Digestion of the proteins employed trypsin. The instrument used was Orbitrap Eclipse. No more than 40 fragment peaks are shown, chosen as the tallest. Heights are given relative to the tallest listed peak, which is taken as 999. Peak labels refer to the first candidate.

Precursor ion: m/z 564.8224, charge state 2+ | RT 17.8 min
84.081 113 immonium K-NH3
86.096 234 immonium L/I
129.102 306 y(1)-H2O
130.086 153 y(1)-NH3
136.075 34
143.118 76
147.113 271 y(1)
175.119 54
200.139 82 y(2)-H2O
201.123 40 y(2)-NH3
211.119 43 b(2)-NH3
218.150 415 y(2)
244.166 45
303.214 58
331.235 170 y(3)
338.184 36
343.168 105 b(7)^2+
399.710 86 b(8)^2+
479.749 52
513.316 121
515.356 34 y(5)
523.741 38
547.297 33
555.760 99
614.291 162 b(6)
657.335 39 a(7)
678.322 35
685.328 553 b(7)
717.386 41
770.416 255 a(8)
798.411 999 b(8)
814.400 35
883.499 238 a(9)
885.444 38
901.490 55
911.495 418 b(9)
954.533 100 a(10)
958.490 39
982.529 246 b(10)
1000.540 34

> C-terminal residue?
Lysine, written K.

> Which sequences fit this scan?
ARGEAEAIIAK
Confidence: near certain

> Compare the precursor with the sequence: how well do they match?
Expected m/z 564.8222; deviation +0.3 ppm.

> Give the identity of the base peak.
Peak at m/z 798.411, assigned b(8): the first 8 residues (ARGEAEAI), charge 1+.